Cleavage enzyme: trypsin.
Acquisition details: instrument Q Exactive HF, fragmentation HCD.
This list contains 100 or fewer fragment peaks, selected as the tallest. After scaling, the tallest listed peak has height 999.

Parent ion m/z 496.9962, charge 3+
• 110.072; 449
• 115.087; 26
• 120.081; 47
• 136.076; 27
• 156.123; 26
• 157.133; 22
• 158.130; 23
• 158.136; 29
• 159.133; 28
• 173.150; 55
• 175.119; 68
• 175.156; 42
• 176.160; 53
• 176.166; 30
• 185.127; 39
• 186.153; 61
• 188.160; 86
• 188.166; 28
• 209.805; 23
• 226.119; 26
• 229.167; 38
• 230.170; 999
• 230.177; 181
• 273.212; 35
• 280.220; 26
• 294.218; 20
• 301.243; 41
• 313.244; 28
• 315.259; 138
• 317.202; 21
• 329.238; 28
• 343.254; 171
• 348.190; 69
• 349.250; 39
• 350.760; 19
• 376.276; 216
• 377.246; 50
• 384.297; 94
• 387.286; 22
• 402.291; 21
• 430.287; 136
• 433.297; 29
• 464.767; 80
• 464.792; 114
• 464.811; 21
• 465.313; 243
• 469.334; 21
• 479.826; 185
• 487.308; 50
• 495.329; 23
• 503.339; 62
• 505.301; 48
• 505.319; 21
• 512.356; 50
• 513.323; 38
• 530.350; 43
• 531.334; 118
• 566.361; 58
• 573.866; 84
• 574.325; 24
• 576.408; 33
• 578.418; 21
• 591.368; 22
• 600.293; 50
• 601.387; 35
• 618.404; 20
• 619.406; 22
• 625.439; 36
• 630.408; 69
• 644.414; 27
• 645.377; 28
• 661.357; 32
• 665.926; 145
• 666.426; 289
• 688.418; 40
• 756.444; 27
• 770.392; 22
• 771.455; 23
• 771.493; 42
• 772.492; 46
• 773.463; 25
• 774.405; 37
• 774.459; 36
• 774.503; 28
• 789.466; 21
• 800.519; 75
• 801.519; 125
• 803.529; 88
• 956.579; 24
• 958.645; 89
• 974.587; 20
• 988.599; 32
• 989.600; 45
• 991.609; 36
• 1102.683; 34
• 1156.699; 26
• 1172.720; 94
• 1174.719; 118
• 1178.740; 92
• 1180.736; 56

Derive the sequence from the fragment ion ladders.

In neutral form, the 3+ precursor at m/z 496.9962 has a mass of 1487.967 Da.

b ions in order from the N-terminus, measured from a proton (1.007):
b1 343.254: +342.247 = L/I with the terminal +229.16
b2 430.287: +87.033 = S
b3 531.334: +101.047 = T
b5 756.444: +225.110 = perhaps P + Q (order unknown)
Difference between MH+ less water and the last b ion: 714.52 = maybe K(+229.16) + K(+229.16)

The steps fix [TMT6plex]-LST<gap 225.110><gap 714.52>, where a mass stands for residues that they leave open. I and L are not distinguished.

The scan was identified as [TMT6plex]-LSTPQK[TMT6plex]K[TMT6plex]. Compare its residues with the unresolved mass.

- PQ: calculated 225.111, observed 225.110
- K[TMT6plex]K[TMT6plex]: calculated 714.516, observed 714.52
The whole peptide comes to 1487.964 Da, against 1487.967 measured.

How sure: strong
Interpreted peaks:
230.170	intact tag
315.259	a1
343.254	b1
376.276	y1
402.291	a2
430.287	b2
479.826	y4++
503.339	a3
513.323	b3-H2O
530.350	y5++
531.334	b3
573.866	y6++
756.444	b5
958.645	y4